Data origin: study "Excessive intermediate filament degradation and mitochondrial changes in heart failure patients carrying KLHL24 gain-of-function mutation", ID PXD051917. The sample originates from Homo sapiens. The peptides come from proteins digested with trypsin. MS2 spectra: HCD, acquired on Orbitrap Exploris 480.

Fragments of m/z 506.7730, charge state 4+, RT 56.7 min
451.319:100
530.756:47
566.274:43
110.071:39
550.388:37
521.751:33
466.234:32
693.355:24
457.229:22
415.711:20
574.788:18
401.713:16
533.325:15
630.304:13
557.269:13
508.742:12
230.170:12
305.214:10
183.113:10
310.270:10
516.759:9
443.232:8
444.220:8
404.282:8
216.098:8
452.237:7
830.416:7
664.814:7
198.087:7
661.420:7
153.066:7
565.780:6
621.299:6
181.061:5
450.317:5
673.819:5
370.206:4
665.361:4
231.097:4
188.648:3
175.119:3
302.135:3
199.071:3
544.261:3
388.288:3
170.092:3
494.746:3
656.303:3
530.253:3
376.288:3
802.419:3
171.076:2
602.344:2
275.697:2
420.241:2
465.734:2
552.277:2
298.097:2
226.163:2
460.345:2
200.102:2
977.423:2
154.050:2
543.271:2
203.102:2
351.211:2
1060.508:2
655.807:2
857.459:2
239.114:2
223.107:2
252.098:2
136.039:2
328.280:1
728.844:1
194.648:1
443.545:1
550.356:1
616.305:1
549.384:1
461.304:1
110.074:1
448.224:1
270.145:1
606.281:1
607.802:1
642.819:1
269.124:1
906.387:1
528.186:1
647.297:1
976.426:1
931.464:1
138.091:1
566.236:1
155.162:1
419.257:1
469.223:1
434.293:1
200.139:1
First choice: (tmtpro)-VEC(cam)HTEAQSQVK(tmtpro)
Conf.: 0.99
Next best: -
Mods: a TMTpro tag on the N-terminus, carbamidomethylation on C3 and a TMTpro tag on K12
Elemental formula: C73[13C]14H144N20[15N]4O28S
Error: -1.2 ppm
Matched intensity: 71%
Precursor neutral mass: 2023.063 Da
Order not fixed by the main ion series: none
Peak assignments: 110.07 (imm. H), 198.09 (internal-QS-H2O), 200.10 (internal-AQ), 203.10 (internal-TE-CO), 216.10 (internal-QS), 226.16 (y1++), 231.10 (internal-TE), 239.11 (internal-HT), 275.70 (y2++), 298.10 (internal-C(cam)H), 302.14 (internal-TEA), 305.21 (cleaved tag), 376.29 (a1+), 404.28 (b1+), 415.71 (b4++), 434.29 (y1-NH3+), 451.32 (y1+), 457.23 (b5-H2O++), 466.23 (b5++), 521.75 (b6-H2O++), 528.19 (internal-EC(cam)HT), 530.76 (b6++), 533.33 (b2+), 550.39 (y2+), 557.27 (b7-H2O++), 566.27 (b7++), 621.30 (b8-H2O++), 630.30 (b8++), 661.42 (y3-NH3+), 664.81 (b9-H2O++), 665.36 (a3+), 673.82 (b9++), 693.36 (b3+), 728.84 (b10-H2O++), 802.42 (a4+), 830.42 (b4+), 931.46 (b5+), 1060.51 (b6+)